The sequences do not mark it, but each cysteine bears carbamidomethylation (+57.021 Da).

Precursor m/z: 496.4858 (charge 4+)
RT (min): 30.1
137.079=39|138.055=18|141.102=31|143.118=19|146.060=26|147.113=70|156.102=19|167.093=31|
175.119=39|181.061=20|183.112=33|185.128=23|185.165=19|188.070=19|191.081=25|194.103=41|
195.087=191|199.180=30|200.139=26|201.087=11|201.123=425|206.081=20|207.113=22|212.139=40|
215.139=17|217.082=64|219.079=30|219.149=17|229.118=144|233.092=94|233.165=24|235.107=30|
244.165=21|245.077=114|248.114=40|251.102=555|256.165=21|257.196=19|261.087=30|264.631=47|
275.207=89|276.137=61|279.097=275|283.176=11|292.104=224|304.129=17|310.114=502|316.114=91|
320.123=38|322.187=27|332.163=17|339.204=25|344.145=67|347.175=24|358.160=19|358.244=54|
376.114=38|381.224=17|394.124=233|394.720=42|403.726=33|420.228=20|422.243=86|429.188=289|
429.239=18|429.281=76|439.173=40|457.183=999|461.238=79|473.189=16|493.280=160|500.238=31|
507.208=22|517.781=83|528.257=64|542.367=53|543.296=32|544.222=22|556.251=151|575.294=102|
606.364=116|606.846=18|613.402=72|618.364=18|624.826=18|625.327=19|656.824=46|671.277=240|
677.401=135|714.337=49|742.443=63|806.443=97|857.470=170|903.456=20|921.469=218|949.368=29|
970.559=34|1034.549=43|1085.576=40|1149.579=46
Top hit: HGDFVDYDIDEALAM[Oxidation]KK
Reliability: 99%
Theoretical neutral mass: 1981.9091 Da | Error: +2.5 ppm | Share of listed intensity explained: 88% | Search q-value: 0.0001 | Protein match: ATP-dependent 6-phosphofructokinase (pfkA, C7G6D2) | Residues: 293-309 | Residues whose order the peaks leave open: H1-G2
Identified fragments: y1 at 147.113, y2 at 275.207, y3 at 422.243, y4 at 493.280, y5 at 606.364, y6 at 677.401, y6^2+ at 339.204, y7 at 806.443, y7^2+ at 403.726, y8 at 921.469, y8^2+ at 461.238, y9 at 1034.549, y9^2+ at 517.781, y10 at 1149.579, y10^2+ at 575.294, y11^2+ at 656.824, y12^2+ at 714.337, b2 at 195.087, b3 at 310.114, b4 at 457.183, b5 at 556.251, b6 at 671.277, b8 at 949.368, y2-18 at 257.196, y3-64 at 358.244, y4-64 at 429.281, y5-64 at 542.367, y6-64 at 613.402, y7-64 at 742.443, y7-18^2+ at 394.720, y8-64 at 857.470, y8-18 at 903.456, y8-64^2+ at 429.239, y9-64 at 970.559, y10-64 at 1085.576, y10-64^2+ at 543.296, y11-64^2+ at 624.826, b3-18 at 292.104, b4-18 at 439.173, a2 at 167.093, a4 at 429.188, a5 at 528.257, int. AL at 185.128, int. EA at 201.087, int. DI-28 at 201.123, int. DE-28 at 217.082, int. AM[Oxidation] at 219.079, int. DI at 229.118, int. DE at 245.077, int. DY-28 at 251.102, int. ALA at 256.165, int. M[Oxidation]K at 276.137, int. DY at 279.097, int. DEA at 316.114, int. GDF at 320.123, int. LAM[Oxidation] at 332.163, int. DID at 344.145, int. AM[Oxidation]K at 347.175, int. IDE at 358.160, int. DYD at 394.124, int. DIDE at 473.189, int. DYDI at 507.208, y11-64^2+ iso1 at 625.327

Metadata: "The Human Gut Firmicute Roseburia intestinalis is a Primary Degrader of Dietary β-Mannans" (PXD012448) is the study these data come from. The origin of the sample is Roseburia intestinalis L1-82. Sample conditions: strain: L1-82; genome: PRJNA30005; medium: YCFA with 0.5% glucose; time: mid-exponential phase. The proteins underwent trypsin digestion. Recorded with HCD fragmentation (instrument: Q Exactive).